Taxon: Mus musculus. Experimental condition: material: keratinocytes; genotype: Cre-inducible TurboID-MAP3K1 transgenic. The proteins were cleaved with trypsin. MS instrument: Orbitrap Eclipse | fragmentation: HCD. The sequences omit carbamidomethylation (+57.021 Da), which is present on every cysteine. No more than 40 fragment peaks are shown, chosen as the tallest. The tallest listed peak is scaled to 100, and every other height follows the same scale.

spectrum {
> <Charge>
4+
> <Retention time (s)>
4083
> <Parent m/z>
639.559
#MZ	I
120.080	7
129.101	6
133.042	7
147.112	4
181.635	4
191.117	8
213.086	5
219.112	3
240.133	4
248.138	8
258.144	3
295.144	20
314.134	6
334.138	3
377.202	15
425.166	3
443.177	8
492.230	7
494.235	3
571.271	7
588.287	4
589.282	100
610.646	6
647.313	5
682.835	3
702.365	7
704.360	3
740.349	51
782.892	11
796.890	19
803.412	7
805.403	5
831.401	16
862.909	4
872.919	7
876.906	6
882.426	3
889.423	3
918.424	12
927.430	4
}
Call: no peptide assigned